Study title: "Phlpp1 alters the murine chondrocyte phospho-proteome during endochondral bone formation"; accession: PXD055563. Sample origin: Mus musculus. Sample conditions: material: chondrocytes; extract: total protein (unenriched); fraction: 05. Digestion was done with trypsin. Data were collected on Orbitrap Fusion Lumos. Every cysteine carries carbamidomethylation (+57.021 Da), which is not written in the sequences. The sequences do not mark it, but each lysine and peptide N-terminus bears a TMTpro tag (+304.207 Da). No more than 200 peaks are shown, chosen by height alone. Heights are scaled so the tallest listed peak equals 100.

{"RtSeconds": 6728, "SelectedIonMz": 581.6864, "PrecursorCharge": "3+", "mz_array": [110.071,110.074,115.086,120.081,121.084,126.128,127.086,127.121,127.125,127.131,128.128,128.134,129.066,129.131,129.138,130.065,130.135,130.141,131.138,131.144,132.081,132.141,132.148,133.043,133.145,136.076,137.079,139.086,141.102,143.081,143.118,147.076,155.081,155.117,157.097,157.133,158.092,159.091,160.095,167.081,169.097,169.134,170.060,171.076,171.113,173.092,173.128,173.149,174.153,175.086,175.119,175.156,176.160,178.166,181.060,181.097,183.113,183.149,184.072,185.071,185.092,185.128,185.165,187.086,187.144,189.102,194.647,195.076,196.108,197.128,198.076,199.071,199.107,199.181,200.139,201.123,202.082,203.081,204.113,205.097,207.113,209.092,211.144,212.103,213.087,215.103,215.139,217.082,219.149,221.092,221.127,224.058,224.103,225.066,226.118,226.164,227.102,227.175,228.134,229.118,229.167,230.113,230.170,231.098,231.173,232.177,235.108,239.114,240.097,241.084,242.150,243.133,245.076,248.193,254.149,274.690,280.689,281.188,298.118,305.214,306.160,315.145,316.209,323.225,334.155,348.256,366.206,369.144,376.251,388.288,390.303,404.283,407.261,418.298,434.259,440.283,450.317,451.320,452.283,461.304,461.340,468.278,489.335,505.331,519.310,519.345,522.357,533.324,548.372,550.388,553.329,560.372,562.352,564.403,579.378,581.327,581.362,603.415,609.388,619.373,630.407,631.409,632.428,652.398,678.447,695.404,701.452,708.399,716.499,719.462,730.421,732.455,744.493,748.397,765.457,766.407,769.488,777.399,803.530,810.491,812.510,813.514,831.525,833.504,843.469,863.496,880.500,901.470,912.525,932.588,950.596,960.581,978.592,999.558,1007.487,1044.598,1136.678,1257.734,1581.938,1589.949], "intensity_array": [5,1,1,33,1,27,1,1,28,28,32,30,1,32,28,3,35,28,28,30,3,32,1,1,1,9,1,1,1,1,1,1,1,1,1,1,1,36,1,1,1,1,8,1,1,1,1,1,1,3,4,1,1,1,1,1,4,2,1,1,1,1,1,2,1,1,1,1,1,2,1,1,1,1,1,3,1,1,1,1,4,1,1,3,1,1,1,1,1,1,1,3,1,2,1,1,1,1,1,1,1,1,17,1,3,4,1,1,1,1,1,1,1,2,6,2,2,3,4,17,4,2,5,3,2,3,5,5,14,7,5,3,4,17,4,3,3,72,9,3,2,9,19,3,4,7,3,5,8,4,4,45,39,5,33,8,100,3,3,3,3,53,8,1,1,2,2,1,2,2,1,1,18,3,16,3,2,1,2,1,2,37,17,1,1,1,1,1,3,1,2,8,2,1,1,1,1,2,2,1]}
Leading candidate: AIAALSFWQK, probability 99%
Mods: only the fixed ones
Chemical formula: C71[13C]14H133N15[15N]4O19
Theoretical neutral mass: 1742.0376 Da
Bond coverage: 9 of 9
Order not shown by the fragments: none
Explained peaks: [(115.09, "internal AA-CO"), (120.08, "imm(F)"), (121.08, "imm(F) isotope"), (126.13, "reporter"), (127.12, "reporter"), (127.13, "reporter"), (127.13, "reporter"), (128.13, "reporter"), (128.13, "reporter"), (129.13, "reporter"), (129.14, "reporter"), (130.14, "reporter"), (130.14, "reporter"), (131.14, "reporter"), (131.14, "reporter"), (132.14, "reporter"), (132.15, "reporter"), (133.15, "reporter"), (143.08, "internal AA"), (157.13, "internal IA-CO"), (159.09, "imm(W)"), (160.10, "imm(W) isotope"), (173.13, "internal LS-CO"), (183.11, "internal LS-H2O"), (185.13, "internal IA"), (201.12, "internal LS"), (207.11, "internal SF-CO"), (226.16, "y1 2+"), (235.11, "internal SF"), (305.21, "cleaved tag"), (306.16, "internal FW-CO"), (315.15, "internal WQ"), (334.16, "internal FW"), (348.26, "a1"), (376.25, "b1"), (451.32, "y1"), (461.34, "a2"), (489.34, "b2"), (560.37, "b3"), (562.35, "y2-NH3"), (579.38, "y2"), (603.42, "a4"), (631.41, "b4"), (716.50, "a5"), (744.49, "b5"), (765.46, "y3"), (803.53, "a6"), (813.51, "b6-H2O"), (831.53, "b6"), (912.53, "y4"), (950.60, "a7"), (960.58, "b7-H2O"), (978.59, "b7"), (999.56, "y5")]